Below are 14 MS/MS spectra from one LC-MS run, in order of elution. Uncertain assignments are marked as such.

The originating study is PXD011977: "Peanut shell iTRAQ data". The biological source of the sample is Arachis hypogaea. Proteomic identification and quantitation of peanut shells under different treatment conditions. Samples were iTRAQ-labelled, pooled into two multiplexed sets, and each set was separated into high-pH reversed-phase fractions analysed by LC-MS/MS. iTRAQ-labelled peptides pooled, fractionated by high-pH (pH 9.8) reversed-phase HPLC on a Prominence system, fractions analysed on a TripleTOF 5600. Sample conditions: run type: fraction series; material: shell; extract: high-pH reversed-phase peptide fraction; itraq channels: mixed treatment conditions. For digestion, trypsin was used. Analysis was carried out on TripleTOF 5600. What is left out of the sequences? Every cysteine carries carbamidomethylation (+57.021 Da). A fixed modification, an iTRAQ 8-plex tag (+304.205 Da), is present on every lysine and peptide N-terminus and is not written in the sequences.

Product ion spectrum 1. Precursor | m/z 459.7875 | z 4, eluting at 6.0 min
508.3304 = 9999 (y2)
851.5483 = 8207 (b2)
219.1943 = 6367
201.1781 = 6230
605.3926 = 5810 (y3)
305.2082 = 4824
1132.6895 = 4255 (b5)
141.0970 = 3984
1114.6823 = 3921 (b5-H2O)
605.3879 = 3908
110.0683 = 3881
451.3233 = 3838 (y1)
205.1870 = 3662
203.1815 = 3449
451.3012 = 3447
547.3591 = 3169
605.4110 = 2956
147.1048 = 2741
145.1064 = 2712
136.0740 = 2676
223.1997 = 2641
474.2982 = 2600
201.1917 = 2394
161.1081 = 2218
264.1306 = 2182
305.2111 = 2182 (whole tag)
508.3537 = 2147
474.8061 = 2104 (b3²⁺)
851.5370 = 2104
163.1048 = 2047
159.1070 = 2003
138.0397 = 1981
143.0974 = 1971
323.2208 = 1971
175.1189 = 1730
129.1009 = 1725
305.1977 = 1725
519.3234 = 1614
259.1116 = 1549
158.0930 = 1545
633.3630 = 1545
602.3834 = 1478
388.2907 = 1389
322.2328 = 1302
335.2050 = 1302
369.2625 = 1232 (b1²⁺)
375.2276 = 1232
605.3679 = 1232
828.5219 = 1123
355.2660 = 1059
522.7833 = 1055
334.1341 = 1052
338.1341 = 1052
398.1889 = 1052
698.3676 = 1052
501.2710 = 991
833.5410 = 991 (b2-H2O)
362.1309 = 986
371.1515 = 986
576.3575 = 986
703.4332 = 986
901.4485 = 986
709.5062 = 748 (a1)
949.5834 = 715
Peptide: KNPPSVPGK (prob. 0.90)
Elemental formula: C62[13C]21H142N21[15N]3O21
Share of listed intensity explained: 28%
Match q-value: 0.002
Stretches of unproven order: P4-S5

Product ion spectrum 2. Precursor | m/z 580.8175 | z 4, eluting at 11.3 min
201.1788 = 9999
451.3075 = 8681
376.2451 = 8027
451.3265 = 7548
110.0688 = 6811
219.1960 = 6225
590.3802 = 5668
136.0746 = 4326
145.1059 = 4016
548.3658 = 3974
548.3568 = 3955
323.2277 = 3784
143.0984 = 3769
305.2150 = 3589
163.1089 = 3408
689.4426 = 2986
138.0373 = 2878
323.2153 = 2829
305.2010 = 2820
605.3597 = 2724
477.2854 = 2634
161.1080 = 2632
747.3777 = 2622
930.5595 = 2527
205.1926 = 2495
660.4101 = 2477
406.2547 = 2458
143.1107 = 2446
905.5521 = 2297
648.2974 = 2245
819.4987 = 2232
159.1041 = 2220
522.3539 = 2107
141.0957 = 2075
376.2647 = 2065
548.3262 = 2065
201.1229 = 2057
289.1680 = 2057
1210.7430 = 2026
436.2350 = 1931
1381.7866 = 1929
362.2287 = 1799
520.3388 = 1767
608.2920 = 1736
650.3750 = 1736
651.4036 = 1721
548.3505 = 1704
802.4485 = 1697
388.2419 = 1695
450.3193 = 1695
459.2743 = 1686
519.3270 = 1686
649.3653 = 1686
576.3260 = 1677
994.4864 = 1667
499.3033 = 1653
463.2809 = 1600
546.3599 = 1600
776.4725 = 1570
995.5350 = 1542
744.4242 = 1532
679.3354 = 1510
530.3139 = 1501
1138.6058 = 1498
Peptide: unassigned

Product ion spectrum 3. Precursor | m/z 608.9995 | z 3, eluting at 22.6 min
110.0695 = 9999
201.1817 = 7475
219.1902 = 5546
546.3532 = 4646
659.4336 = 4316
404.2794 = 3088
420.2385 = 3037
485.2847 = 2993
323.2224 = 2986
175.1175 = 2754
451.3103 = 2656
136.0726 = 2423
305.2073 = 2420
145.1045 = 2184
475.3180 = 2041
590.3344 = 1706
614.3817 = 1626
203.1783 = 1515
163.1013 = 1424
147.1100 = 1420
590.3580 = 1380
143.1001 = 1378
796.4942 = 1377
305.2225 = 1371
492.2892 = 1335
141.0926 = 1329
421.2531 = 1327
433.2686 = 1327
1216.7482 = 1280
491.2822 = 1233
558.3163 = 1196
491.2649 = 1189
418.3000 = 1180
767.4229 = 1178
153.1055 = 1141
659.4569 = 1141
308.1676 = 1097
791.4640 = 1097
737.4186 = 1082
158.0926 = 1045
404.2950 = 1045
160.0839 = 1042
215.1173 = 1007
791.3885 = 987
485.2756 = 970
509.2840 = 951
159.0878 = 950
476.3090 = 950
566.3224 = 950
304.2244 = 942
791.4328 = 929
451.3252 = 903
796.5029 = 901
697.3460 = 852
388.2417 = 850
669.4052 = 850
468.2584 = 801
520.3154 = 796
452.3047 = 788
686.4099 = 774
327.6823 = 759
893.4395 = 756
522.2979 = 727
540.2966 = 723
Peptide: unassigned

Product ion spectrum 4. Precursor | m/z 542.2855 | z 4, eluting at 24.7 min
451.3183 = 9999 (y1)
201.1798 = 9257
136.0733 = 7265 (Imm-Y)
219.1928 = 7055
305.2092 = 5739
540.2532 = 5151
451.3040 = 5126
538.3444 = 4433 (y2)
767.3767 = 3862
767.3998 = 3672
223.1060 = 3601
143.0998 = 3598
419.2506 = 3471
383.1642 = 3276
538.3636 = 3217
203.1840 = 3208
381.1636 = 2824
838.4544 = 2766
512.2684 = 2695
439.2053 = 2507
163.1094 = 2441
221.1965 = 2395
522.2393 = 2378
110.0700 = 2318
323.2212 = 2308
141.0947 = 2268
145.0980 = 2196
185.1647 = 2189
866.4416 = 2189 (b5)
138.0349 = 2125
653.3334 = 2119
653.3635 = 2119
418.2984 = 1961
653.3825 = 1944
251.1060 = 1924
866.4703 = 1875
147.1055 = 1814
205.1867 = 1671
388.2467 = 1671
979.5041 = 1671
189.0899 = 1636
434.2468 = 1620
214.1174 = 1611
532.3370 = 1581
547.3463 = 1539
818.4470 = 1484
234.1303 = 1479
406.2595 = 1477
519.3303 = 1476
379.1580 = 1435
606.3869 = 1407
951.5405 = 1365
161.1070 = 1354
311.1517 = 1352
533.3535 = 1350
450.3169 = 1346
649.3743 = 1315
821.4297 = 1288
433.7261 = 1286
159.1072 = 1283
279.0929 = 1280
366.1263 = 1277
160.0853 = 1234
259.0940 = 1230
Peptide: VMAEMEEYQGRSK (prob. 0.15); alternatively NITKEHTDPSGMDI (prob. 0.10)
The evidence is split between these peptides.

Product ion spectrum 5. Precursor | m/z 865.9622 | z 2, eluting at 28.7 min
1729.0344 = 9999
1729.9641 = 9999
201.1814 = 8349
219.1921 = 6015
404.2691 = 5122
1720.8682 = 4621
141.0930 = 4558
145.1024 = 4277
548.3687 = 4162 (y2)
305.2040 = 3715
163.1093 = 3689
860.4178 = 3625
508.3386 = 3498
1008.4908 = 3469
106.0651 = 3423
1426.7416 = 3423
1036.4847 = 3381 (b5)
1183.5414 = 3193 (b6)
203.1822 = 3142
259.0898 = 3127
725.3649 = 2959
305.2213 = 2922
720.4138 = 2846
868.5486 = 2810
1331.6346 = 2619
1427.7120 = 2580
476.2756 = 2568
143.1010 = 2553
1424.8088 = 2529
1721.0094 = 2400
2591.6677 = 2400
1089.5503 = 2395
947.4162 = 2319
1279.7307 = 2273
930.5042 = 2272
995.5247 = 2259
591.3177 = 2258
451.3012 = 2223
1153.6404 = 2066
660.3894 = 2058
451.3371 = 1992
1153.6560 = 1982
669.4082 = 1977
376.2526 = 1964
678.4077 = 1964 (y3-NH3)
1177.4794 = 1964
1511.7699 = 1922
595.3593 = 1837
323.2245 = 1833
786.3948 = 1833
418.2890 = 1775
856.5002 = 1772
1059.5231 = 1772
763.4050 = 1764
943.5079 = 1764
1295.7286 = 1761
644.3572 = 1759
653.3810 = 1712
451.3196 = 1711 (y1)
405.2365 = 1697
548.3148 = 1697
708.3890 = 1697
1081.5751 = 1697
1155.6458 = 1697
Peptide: EYEFYFPK (prob. 0.25)

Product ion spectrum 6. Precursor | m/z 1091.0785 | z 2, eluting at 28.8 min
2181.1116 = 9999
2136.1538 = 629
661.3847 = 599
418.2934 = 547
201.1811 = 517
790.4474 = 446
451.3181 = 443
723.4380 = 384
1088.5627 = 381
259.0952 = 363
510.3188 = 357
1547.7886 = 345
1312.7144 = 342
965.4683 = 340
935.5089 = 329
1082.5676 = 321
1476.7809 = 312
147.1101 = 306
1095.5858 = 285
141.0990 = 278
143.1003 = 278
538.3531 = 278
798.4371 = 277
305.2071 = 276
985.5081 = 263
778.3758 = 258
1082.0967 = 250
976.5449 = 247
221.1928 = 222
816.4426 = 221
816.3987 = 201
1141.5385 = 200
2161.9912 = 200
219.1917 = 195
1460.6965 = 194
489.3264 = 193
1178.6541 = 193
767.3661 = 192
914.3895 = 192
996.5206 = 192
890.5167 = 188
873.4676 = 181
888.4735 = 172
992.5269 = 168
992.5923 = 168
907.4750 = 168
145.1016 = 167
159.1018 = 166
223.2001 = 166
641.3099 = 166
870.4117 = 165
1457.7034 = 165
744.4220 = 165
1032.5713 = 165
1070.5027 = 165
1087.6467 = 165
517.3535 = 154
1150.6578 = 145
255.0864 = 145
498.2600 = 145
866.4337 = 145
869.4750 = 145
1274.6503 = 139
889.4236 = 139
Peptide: unidentified

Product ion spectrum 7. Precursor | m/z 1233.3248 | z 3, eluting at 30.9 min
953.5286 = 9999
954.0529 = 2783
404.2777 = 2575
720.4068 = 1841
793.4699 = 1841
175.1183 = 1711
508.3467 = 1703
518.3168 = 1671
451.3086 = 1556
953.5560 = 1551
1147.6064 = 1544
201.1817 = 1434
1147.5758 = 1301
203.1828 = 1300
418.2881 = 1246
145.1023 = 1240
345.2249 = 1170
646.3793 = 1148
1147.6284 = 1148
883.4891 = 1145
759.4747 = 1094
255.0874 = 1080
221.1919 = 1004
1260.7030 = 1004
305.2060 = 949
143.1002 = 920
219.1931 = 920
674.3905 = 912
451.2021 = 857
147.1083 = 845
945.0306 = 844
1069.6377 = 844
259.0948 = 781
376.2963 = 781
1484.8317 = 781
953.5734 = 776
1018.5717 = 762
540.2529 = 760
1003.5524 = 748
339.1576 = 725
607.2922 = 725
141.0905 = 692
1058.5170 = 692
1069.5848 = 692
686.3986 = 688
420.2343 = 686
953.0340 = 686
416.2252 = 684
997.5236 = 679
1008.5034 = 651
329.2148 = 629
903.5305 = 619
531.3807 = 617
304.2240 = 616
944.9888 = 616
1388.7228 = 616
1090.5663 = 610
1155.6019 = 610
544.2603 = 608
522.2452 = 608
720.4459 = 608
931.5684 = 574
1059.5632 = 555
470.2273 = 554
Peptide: unassigned

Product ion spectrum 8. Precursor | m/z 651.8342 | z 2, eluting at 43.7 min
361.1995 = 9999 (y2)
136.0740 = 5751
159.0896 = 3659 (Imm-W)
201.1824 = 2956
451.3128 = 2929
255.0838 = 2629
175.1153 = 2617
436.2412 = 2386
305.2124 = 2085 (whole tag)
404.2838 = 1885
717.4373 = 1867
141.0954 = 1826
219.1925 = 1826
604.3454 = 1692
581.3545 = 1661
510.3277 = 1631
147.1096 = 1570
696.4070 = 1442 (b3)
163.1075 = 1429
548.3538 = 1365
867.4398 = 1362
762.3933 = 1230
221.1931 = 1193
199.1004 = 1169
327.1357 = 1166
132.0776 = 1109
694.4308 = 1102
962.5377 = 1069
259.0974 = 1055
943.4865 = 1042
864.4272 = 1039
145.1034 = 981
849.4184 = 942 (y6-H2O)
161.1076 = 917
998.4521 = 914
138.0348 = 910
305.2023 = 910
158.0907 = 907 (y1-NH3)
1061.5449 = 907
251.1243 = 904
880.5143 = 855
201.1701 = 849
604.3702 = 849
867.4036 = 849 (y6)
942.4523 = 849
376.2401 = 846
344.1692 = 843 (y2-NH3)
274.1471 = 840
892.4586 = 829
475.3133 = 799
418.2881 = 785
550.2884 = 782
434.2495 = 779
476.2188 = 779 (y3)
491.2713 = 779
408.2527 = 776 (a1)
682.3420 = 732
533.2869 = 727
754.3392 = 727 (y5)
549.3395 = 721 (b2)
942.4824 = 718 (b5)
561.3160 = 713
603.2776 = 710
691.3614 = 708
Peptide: MLFMDWR (prob. 0.55)

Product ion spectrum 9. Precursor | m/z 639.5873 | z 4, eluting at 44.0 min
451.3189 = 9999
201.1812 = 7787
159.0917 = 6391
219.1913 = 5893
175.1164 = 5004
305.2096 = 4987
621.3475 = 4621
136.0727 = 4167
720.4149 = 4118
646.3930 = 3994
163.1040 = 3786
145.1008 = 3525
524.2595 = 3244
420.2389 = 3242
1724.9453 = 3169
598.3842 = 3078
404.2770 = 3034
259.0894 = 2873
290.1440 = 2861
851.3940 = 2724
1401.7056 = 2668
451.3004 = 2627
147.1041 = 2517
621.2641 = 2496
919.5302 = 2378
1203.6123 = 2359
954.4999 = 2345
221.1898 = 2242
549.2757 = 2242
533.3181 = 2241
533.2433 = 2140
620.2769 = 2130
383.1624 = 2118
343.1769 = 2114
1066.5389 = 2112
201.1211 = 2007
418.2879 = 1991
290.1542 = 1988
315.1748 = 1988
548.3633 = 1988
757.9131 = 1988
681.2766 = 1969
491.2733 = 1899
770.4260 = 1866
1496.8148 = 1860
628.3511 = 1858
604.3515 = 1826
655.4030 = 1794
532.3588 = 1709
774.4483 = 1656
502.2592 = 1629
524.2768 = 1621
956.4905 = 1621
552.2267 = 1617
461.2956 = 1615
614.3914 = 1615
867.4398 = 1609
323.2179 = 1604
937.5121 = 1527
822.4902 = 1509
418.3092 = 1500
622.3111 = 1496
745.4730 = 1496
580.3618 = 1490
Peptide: no peptide assigned

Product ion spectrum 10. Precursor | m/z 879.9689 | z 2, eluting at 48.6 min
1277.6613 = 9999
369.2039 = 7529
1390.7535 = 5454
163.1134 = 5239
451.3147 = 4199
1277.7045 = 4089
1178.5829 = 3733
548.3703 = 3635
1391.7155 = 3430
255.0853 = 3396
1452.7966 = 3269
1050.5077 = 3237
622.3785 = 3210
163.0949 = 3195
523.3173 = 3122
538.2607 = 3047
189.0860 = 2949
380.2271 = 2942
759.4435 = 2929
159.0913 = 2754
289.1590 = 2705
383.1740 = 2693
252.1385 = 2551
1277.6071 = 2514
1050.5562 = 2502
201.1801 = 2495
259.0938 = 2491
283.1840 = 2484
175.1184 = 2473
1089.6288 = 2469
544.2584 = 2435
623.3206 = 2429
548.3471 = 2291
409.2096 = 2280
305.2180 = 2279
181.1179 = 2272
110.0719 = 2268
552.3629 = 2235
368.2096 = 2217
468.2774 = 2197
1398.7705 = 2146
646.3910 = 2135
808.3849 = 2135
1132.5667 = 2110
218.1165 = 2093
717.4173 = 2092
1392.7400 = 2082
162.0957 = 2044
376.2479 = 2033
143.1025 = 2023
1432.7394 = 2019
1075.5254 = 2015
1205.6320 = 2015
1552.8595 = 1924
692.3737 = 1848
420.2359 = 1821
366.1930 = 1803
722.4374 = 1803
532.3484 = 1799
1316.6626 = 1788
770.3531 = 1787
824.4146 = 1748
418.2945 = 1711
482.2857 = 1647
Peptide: not identified

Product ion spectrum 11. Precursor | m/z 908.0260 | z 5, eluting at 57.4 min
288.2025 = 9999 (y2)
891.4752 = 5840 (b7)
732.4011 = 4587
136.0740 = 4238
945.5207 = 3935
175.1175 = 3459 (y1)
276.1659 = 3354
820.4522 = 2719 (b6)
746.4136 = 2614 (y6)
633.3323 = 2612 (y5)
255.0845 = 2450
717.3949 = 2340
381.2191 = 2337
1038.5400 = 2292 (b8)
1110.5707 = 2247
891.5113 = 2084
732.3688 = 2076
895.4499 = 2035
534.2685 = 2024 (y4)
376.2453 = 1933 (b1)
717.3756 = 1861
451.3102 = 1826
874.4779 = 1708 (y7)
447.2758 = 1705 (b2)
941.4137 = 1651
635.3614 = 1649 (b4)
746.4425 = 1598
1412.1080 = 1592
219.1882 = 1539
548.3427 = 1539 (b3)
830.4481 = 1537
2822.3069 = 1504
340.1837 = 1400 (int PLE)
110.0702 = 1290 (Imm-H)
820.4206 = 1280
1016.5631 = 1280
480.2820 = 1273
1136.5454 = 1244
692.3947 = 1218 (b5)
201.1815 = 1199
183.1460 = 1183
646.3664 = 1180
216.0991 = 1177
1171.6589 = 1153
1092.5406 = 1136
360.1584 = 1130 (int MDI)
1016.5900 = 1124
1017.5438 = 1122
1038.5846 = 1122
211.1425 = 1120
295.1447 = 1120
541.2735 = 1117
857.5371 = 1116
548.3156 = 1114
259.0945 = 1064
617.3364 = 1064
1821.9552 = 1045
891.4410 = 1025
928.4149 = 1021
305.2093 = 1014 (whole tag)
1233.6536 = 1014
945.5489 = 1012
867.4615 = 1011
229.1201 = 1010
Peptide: AATSGQAFPQCVFDHWDM[Oxidation]M[Oxidation]SSDPLESGSQASQLVMDIR (prob. 0.85)
Elemental formula: C185[13C]7H295N52[15N]O66S4
Share of listed intensity explained: 38%
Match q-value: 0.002
Stretches of unproven order: P9-S31, M35-D36

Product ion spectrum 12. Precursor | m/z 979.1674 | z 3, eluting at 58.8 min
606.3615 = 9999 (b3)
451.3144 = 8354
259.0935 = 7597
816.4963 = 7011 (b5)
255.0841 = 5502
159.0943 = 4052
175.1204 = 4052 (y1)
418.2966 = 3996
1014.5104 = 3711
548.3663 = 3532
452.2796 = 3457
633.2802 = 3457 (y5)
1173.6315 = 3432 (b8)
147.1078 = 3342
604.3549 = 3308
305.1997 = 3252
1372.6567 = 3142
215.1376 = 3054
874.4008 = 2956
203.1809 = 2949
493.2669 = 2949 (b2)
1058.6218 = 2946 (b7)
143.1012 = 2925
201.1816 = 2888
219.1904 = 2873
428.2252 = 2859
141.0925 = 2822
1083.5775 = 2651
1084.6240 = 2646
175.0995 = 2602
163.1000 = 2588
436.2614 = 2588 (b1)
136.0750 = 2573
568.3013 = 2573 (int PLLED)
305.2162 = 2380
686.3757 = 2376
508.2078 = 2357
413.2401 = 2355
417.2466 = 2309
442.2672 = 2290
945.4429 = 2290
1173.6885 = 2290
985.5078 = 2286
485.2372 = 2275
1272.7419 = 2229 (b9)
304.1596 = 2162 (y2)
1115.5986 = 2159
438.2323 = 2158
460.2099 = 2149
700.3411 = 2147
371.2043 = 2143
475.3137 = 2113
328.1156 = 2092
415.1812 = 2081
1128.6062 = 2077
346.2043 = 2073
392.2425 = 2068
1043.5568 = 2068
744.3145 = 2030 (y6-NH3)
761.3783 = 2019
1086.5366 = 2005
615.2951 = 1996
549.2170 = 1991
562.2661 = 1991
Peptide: MGLPLLEDVVQSM[Oxidation]EQAIQAEEER (prob. 0.85)
Elemental formula: C117[13C]7H207N32[15N]O44S2
Share of listed intensity explained: 23%
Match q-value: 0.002
Stretches of unproven order: P4-L5, L6-E7, V10-Q18, A19-E21

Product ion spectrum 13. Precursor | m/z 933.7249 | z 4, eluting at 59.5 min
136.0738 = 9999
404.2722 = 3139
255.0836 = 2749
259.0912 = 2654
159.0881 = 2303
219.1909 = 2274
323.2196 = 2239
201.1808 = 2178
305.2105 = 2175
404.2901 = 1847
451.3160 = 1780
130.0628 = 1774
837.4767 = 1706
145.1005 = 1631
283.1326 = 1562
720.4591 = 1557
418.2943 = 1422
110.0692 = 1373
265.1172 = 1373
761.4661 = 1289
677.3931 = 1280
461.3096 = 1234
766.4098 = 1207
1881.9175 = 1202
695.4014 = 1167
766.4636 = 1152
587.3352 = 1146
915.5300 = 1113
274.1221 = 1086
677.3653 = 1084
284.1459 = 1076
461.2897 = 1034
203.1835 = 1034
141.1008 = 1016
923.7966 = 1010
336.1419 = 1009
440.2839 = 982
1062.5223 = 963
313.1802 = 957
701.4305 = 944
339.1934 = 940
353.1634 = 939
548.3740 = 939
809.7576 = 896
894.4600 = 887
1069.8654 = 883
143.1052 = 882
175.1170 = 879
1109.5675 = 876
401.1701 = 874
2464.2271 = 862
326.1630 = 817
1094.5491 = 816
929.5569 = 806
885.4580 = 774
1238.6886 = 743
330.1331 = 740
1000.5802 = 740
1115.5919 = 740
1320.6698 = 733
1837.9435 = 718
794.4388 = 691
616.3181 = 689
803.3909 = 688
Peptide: no confident match

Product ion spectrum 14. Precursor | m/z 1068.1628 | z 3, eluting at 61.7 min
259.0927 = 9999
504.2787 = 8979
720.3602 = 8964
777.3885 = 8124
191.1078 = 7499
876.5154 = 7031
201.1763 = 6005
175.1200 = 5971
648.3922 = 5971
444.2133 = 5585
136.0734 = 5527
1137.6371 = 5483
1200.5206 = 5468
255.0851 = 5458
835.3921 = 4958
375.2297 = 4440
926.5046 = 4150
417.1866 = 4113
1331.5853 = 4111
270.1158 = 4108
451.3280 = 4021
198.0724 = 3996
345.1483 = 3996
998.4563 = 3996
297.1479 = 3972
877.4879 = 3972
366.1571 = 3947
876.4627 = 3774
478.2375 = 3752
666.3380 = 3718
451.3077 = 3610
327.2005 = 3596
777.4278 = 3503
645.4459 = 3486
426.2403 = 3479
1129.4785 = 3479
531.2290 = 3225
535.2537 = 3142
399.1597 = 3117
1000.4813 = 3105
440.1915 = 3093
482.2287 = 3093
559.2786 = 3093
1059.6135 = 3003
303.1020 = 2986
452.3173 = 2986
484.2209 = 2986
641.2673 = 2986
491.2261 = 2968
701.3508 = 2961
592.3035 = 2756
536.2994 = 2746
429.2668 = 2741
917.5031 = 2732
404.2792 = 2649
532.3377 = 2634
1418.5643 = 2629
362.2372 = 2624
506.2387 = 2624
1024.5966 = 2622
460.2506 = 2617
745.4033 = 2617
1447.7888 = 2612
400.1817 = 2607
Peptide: unassigned